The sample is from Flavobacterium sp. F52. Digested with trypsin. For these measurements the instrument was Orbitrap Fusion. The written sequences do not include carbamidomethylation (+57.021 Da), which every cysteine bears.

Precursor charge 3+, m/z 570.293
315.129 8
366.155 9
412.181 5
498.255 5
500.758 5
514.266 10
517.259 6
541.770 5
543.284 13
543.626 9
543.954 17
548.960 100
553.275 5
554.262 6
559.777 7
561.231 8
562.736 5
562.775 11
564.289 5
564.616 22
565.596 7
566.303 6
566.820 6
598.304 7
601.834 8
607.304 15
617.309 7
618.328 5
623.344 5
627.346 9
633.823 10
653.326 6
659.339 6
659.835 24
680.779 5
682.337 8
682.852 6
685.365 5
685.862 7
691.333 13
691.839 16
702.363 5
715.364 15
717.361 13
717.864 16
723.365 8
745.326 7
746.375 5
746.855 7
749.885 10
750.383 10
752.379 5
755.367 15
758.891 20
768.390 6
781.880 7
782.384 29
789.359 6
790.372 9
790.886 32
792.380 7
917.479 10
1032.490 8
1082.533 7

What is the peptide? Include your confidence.
KAQDAITAM[Oxidation]RPYAEK, almost certain

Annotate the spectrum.
  315.13 AQD internal
  514.27 b5
  541.77 y9²⁺
  543.28 b10-NH3²⁺
  548.96 prec-CH4SO³⁺
  564.29 prec-H2O³⁺
  564.62 prec-NH3³⁺
  598.30 y10²⁺
  607.30 y5
  627.35 b6
  633.82 y11²⁺
  659.34 y12-CH4SO²⁺
  682.34 y12-H2O²⁺
  691.33 y12²⁺
  691.84 y12²⁺ isotope
  717.36 b13²⁺
  717.86 b13²⁺ isotope
  723.37 y13-CH4SO²⁺
  746.38 y6-NH3
  746.86 y13-NH3²⁺
  755.37 y13²⁺
  758.89 y14-CH4SO²⁺
  781.88 b14²⁺
  782.38 y14-NH3²⁺
  790.89 y14²⁺
  917.48 y8-CH4SO
  1082.53 y9

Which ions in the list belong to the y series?
y5, y9, y10, y11, y12, y13 and y14.

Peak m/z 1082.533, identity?
At m/z 1082.533: y9, corresponding to the last 9 residues (TAMRPYAEK), charge 1+.